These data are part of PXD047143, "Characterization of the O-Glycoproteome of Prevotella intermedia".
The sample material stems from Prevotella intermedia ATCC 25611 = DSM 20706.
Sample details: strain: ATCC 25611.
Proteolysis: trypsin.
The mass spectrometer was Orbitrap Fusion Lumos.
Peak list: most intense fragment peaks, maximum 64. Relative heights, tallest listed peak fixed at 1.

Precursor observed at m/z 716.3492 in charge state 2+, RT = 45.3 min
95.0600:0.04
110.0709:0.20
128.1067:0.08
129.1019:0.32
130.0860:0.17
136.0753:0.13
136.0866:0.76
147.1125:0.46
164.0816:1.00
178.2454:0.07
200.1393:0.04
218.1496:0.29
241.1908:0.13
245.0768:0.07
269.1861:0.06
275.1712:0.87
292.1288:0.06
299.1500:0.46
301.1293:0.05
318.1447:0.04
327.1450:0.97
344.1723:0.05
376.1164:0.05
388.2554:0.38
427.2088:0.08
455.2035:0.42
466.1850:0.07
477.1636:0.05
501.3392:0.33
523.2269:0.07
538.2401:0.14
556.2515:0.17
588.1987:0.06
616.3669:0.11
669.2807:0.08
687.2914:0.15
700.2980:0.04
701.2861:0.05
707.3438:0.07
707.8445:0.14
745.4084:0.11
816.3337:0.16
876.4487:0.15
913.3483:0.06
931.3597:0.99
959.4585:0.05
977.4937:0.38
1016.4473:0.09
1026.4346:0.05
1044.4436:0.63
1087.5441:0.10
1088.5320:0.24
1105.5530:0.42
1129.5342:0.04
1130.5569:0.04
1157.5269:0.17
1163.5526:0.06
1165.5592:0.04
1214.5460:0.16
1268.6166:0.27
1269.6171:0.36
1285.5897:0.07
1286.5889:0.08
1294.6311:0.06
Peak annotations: y1 +K = 147.1125 | y2 +A = 218.1496 | y3 +G = 275.1712 | y4 +L = 388.2554 | y5 +L = 501.3392 | y6 +D = 616.3669 | y7 +E = 745.4084 | y8 +M = 876.4487 | y9 +T = 977.4937 | y10 +Q = 1105.5530 | y11 +Y = 1268.6166 | b1 +(+26)-H = 164.0816 | b2 +Y = 327.1450 | b3 +Q = 455.2035 | b4 +T = 556.2515 | b5 +M = 687.2914 | b6 +E = 816.3337 | b7 +D = 931.3597 | b7^2+ = 466.1850 | b8 +L = 1044.4436 | b9 +L = 1157.5269 | b10 +G = 1214.5460 | b11 +A = 1285.5897 | y1-H2O = 129.1019 | y1-NH3 = 130.0860 | y2-H2O = 200.1393 | y10-H2O = 1087.5441 | y10-NH3 = 1088.5320 | b4-H2O = 538.2401 | b5-H2O = 669.2807 | b7-H2O = 913.3483 | b8-H2O = 1026.4346 | a1 = 136.0866 | a2 = 299.1500 | a3 = 427.2088 | a8 = 1016.4473 | a9 = 1129.5342 | precursor-H2O^2+ = 707.3438 | internal ED = 245.0768 | internal YQ = 292.1288 | internal MED = 376.1164 | internal TMED = 477.1636 | imm(H) = 110.0709 | imm(Y) = 136.0753 | y11 M+1 = 1269.6171 | b11 M+1 = 1286.5889
Best candidate: (+26)-HYQTMEDLLGAK - 0.80
Neutral mass: 1430.684 Da